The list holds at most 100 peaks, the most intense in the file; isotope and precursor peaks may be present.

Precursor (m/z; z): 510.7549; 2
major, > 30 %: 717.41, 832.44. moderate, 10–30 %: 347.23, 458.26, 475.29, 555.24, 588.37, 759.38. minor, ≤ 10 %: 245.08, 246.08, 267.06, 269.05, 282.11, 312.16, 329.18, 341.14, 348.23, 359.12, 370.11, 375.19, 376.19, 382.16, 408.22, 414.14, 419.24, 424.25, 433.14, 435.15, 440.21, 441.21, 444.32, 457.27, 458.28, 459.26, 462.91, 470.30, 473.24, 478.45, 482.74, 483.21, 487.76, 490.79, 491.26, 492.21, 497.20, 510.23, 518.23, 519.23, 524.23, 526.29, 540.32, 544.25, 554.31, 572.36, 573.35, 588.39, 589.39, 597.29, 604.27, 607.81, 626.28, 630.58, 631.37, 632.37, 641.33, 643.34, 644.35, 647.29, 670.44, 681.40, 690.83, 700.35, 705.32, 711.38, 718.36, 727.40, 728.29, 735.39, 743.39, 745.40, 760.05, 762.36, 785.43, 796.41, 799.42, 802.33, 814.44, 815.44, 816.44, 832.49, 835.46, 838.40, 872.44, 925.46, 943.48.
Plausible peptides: {"GMDELQSLK": "very high, 99%"}
Elemental formula: C42H73N11O16S
Precursor error: -0.5 ppm
Matched intensity: 52%
Bonds covered: 5 of 8
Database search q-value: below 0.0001
Observed mass: 1019.495 Da
Explained peaks: 245.08 DE internal, 329.18 LQS internal, 347.23 y3, 348.23 y3 M+1, 433.14 b4, 457.27 y4-H2O, 458.26 y4-NH3, 458.28 y4-H2O M+1, 459.26 y4-NH3 M+1, 473.24 y8-H2O++, 475.29 y4, 588.37 y5, 717.41 y6, 814.44 y7-H2O, 815.44 y7-H2O M+1, 832.44 y7

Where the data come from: Sample organism: Flavobacterium johnsoniae. Sample conditions: medium: CYE medium. Proteins were subjected to digestion with trypsin. Analysis was carried out on timsTOF Pro.